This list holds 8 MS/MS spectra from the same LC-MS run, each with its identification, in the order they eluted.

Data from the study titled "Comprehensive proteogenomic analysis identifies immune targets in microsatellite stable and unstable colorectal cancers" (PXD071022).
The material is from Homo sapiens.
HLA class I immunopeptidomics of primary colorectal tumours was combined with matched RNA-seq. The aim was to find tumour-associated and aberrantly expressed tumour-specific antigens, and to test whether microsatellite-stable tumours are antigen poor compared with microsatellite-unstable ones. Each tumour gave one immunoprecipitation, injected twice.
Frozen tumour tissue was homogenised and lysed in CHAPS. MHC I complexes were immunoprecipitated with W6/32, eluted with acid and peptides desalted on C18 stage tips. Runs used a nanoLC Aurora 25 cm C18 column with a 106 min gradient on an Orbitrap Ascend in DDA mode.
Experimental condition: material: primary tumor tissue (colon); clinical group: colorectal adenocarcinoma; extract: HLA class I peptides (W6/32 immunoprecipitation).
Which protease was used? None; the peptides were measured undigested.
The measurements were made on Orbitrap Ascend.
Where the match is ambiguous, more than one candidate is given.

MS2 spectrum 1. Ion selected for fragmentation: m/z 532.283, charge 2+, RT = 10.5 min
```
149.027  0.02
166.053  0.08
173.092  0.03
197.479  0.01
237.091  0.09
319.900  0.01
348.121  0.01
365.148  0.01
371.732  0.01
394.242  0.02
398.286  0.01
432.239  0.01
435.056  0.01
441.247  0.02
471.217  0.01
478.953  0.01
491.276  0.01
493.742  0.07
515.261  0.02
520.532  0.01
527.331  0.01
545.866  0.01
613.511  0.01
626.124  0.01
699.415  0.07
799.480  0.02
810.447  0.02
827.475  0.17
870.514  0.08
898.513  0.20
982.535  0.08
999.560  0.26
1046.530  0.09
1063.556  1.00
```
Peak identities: 166.053 [y1], 173.092 [y2-CH4SO], 237.091 [y2], 348.121 [y3-NH3], 365.148 [y3], 398.286 [b3], 441.247 [b8-NH3 2+], 527.331 [b4], 699.415 [b6], 799.480 [a7], 810.447 [b7-NH3], 827.475 [b7], 870.514 [a8], 898.513 [b8], 1063.556 [parent]
Proposed peptide: RIKETAQAM(ox)
Estimated confidence: 0.99
Next best: none
Backbone bonds with an ion: 5 of 8; Measured neutral mass: 1062.551 Da

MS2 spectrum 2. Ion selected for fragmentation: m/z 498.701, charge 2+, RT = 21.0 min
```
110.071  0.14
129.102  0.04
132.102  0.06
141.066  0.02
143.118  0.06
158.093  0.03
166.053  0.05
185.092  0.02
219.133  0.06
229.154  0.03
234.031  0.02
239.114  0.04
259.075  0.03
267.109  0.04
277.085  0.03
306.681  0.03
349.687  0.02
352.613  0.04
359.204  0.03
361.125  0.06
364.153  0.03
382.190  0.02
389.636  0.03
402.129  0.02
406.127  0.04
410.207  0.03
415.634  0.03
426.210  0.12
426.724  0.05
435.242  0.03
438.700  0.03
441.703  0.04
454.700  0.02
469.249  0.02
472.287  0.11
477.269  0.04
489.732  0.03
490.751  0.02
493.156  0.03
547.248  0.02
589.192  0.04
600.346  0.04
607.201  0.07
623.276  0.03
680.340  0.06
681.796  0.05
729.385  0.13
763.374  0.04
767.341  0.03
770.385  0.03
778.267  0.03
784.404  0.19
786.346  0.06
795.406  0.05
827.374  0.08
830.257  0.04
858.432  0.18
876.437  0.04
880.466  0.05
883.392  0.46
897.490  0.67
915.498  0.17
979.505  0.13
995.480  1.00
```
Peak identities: 132.102 [y1], 219.133 [y2], 259.075 [b2-H2O], 277.085 [b2], 406.127 [b3], 493.156 [b4], 589.192 [b5-H2O], 607.201 [b5], 778.267 [b7]
Proposed peptide: M(ox)EESNNGSL
Estimated confidence: 0.90
Next best: none
Backbone bonds with an ion: 6 of 8; Measured neutral mass: 995.387 Da

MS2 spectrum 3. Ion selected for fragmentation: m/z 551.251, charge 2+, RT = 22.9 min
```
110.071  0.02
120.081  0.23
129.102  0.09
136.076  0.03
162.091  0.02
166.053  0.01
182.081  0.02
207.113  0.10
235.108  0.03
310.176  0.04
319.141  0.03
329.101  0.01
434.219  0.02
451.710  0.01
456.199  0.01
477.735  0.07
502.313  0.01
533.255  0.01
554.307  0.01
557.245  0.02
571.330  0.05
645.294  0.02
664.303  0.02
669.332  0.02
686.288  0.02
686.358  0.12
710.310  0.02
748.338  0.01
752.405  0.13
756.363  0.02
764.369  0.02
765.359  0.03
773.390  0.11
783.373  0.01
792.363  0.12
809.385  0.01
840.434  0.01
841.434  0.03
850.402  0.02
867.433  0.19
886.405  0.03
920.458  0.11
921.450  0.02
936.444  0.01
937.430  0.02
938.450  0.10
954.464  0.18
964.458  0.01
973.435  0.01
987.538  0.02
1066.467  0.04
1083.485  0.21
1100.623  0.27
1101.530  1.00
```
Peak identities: 110.071 [imm H], 136.076 [imm Y], 182.081 [y1], 319.141 [y2], 451.710 [b8-H2O 2+], 456.199 [y3], 557.245 [y4], 686.288 [y5], 765.359 [b7-H2O], 886.405 [y7], 973.435 [y8]
Proposed peptide: QSSLETHHY
Estimated confidence: 0.90
Next best: none
Backbone bonds with an ion: 7 of 8; Measured neutral mass: 1100.487 Da
Probable co-eluting peptide: FSDGRTQKY/2 at m/z 551.27, with 235.108 [b2], 310.176 [y2], 664.303 [b6], 752.405 [y6], 792.363 [b7], 867.433 [y7], 920.458 [b8], 954.464 [y8]

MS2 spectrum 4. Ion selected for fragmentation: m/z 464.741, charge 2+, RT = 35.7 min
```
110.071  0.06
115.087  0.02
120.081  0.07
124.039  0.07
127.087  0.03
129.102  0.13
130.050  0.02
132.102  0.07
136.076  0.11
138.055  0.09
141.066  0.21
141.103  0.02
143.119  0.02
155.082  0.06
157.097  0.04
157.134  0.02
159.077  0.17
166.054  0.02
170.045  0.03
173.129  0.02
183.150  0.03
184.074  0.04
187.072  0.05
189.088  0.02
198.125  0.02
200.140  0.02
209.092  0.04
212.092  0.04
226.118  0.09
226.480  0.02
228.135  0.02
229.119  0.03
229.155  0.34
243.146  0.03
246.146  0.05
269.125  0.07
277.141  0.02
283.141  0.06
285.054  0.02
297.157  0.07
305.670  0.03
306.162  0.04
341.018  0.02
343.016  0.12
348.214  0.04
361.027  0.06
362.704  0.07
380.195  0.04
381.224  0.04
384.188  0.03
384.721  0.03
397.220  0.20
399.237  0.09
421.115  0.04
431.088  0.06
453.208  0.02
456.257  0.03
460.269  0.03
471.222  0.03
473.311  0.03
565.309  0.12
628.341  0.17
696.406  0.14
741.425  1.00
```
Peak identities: 132.102 [y1], 198.125 [a2], 209.092 [b2-NH3], 226.118 [b2], 229.155 [y2], 297.157 [b3], 384.188 [b4]
Proposed peptide: QPASTSQPL
Estimated confidence: 0.90
Next best: none
Backbone bonds with an ion: 5 of 8; Measured neutral mass: 927.467 Da

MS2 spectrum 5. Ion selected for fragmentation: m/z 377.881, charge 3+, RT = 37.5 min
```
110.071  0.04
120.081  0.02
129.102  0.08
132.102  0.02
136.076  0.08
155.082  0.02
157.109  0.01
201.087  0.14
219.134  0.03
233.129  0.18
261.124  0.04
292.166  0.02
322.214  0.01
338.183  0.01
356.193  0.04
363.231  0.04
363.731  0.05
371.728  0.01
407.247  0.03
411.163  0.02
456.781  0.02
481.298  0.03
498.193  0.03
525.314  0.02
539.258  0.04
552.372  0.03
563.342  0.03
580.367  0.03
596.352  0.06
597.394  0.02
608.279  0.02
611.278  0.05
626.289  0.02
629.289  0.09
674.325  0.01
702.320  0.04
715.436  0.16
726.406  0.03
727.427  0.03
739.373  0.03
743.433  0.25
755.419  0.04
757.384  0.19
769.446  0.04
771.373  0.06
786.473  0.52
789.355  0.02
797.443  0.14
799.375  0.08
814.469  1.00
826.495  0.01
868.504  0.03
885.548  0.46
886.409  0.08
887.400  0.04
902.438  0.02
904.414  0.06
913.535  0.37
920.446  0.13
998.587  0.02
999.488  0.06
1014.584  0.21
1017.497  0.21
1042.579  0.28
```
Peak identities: 136.076 [imm Y], 201.087 [y2-H2O], 481.298 [b4], 552.372 [a5], 563.342 [b5-NH3], 580.367 [b5], 715.436 [a6], 726.406 [b6-NH3], 743.433 [b6], 786.473 [a7], 797.443 [b7-NH3], 814.469 [b7], 913.535 [b8], 1014.584 [a9], 1042.579 [b9]
Proposed peptide: RPRAVYAVEA
Estimated confidence: 0.99
Next best: none
Backbone bonds with an ion: 6 of 9; Measured neutral mass: 1130.621 Da

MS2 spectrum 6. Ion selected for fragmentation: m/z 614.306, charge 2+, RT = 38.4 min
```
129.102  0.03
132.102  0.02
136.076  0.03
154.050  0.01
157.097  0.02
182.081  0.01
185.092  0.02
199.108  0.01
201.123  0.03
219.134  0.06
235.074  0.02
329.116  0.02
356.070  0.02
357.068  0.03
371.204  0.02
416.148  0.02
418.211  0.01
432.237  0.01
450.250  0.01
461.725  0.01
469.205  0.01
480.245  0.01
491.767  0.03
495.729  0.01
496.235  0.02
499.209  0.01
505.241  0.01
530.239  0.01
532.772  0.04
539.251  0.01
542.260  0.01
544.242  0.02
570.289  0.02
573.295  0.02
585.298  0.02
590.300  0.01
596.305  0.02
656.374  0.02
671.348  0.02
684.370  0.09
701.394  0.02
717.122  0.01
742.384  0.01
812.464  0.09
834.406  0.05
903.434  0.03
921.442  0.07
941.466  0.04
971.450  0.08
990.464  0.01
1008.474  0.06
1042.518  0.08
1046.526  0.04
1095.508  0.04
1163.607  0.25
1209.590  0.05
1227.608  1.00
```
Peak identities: 136.076 [imm Y], 182.081 [y1], 329.116 [y2], 371.204 [b3], 416.148 [y3], 450.250 [b8 2+], 469.205 [b4-NH3], 480.245 [y4-CH4SO], 544.242 [y4], 585.298 [b5], 656.374 [a6], 684.370 [b6], 742.384 [y6], 812.464 [b7], 1046.526 [b9], 1227.608 [parent]
Proposed peptide: RVDDVVKSM(ox)Y
Estimated confidence: 0.90
Next best: none
Backbone bonds with an ion: 7 of 9; Measured neutral mass: 1226.597 Da
Probable co-eluting peptide: SPTQRTYSSSL/2 at m/z 613.80, with 132.102 [y1], 185.092 [b2], 219.134 [y2], 671.348 [b6], 834.406 [b7], 921.442 [b8], 941.466 [y8], 1008.474 [b9], 1042.518 [y9], 1095.508 [b10]

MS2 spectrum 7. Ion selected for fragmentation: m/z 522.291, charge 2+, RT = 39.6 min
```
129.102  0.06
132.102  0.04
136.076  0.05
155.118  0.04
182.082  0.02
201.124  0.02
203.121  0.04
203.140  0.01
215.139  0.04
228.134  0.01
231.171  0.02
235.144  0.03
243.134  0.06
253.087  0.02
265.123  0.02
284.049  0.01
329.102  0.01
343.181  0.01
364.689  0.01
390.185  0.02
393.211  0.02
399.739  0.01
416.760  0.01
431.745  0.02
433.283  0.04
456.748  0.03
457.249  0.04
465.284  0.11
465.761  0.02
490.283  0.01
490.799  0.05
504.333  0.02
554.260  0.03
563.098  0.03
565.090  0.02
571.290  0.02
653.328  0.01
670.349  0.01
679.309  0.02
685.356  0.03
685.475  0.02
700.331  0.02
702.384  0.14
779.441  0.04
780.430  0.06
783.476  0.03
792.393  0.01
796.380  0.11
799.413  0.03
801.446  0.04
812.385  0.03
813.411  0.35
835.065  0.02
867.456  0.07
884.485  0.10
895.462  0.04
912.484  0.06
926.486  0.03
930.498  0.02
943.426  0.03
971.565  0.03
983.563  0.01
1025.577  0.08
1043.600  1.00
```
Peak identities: 132.102 [y1], 215.139 [a2], 231.171 [y2], 243.134 [b2], 343.181 [b6 2+], 456.748 [b8 2+], 685.356 [b6], 796.380 [b7-NH3], 801.446 [y7], 813.411 [b7], 884.485 [a8], 895.462 [b8-NH3], 912.484 [b8], 930.498 [y8]
Proposed peptide: LEKAENQVL
Estimated confidence: 0.95
Next best: none
Backbone bonds with an ion: 5 of 8; Measured neutral mass: 1042.567 Da

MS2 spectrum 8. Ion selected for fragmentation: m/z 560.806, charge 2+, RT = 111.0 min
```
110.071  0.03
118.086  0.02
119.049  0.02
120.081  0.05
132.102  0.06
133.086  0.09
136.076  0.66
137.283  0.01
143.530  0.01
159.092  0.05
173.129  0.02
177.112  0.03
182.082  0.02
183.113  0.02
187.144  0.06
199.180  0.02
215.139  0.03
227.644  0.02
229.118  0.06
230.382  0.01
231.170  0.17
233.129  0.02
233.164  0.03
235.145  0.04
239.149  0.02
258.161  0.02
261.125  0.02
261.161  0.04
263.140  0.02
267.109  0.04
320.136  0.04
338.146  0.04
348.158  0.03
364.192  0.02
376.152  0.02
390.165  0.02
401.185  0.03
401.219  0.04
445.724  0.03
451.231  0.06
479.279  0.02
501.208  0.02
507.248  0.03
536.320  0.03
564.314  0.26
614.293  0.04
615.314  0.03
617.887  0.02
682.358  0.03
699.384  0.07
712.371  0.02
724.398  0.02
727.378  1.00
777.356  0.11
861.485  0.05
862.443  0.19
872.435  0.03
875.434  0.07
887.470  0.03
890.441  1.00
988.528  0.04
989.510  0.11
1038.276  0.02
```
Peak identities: 110.071 [imm H], 132.102 [y1], 136.076 [imm Y], 231.170 [y2], 235.145 [int YV-CO], 263.140 [int YV], 267.109 [b2], 320.136 [b3-H2O], 338.146 [b3], 364.192 [b6 2+], 445.724 [b7 2+], 451.231 [b4], 536.320 [a5], 564.314 [b5], 699.384 [a6], 727.378 [b6], 862.443 [a7], 872.435 [b7-H2O], 890.441 [b7], 989.510 [b8]
Proposed peptide: HEALLYYVL
Estimated confidence: 0.99
Next best: none
Backbone bonds with an ion: 7 of 8; Measured neutral mass: 1119.597 Da
Probable co-eluting peptide: TLWVDPYEV/2 at m/z 561.28, with 118.086 [y1], 215.139 [b2], 401.219 [b3], 507.248 [y4], 615.314 [b5], 712.371 [b6], 875.434 [b7]